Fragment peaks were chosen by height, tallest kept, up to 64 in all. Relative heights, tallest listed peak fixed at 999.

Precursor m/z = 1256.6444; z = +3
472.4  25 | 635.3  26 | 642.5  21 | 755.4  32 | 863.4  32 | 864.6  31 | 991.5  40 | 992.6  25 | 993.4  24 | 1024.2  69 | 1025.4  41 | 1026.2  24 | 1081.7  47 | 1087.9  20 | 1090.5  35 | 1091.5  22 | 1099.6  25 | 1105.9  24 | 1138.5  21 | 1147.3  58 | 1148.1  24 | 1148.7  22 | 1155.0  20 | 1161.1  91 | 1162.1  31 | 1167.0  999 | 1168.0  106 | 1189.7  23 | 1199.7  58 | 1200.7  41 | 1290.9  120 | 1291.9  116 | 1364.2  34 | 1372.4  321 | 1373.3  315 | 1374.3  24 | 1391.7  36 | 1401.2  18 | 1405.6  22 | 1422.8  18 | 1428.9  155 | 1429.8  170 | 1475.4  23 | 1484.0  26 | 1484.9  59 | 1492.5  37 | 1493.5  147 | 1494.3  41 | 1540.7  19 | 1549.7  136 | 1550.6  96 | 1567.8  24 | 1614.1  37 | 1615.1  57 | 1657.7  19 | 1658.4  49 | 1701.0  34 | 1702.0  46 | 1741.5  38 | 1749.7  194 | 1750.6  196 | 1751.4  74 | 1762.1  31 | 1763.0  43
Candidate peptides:
1. GNVPSSELQIYTWMDATLKELTSLVKEVYPEAR, 0.99
Modified residues: none
Intensity explained: 52%
Organism: Homo sapiens
Order not fixed by the main ion series: G1-V3, L8-Q9, Y11-W13, A16-L21, T22-L24, E27-V28, P30-R33
Fragment annotation: 472.4 -> y4+ | 635.3 -> y5+ | 863.4 -> y7+ | 991.5 -> y8+ | 1090.5 -> y9+ | 1391.7 -> y12+ | 1024.2 -> y18++ | 1081.7 -> y19++ | 1147.3 -> y20++ | 1372.4 -> y23++ | 1428.9 -> y24++ | 1549.7 -> y26++ | 1614.1 -> y27++ | 1701.0 -> y29++ | 1749.7 -> y30++ | 1167.0 -> y30+++ | 1161.1 -> y30-NH3+++ or y30-H2O+++ | 1290.9 -> y11+ or y22++ | 992.6 -> y8+ isotope | 1091.5 -> y9+ isotope

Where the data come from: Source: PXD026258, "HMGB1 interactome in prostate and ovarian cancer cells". Origin (species): Homo sapiens. Conditions of this sample: material: cancer cells. The digest was prepared with trypsin. Note that the data were acquired on LTQ Orbitrap Velos with CID fragmentation. MS2 resolution: low (0.5 m/z tolerance).